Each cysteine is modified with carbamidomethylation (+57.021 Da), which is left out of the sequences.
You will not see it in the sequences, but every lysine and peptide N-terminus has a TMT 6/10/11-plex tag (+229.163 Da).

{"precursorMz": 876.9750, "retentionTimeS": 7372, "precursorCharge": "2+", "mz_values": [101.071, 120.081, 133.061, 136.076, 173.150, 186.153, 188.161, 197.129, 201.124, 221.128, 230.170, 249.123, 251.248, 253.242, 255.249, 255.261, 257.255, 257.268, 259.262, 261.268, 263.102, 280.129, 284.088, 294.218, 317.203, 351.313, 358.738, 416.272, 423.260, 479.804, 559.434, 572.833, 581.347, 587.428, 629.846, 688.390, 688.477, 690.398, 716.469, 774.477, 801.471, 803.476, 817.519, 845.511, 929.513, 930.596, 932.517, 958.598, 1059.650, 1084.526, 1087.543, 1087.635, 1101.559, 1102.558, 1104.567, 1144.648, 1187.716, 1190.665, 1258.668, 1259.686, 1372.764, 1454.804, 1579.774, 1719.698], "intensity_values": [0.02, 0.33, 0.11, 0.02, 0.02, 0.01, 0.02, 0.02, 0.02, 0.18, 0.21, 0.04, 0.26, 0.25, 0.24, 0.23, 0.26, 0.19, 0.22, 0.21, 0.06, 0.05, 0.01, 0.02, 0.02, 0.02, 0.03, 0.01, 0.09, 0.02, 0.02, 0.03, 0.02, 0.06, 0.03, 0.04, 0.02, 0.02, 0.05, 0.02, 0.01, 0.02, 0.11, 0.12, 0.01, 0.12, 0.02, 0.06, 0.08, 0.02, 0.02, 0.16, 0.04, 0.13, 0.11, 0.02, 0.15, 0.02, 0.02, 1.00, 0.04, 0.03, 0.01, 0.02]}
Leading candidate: KEEIEGDLTFN
Probability correct: 0.99
Not ruled out: -
Molecular formula: C72[13C]8H127N15[15N]2O26; Theoretical neutral mass: 1751.9347 Da; Cleavages seen: 10 of 10; Neutral mass: 1751.935 Da; Specificity: one end was not made by the enzyme; Residues the ladder does not order: none
Assignments: 133.061 (y1), 280.129 (y2), 587.428 (b1), 716.469 (b2), 845.511 (b3), 958.598 (b4), 1087.635 (b5), 1144.648 (b6), 572.833 (b6++), 1259.686 (b7), 1372.764 (b8), 263.102 (y2-NH3), 559.434 (a1), 688.477 (a2), 817.519 (a3), 930.596 (a4), 1059.650 (a5), 120.081 (imm(F)), 230.170 (cleaved tag)

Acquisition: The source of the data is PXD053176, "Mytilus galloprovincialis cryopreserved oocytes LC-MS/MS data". The sample was obtained from Mytilus galloprovincialis. The sample: material: oocytes; multiplexed conditions: seawater control, DMSO 1.5 M, ethylene glycol 1.5 M, each cryoprotectant with flash freezing or monitored slow freezing; fraction: 3. Peptides were generated by digestion with trypsin. The spectra were recorded on LTQ Orbitrap Elite.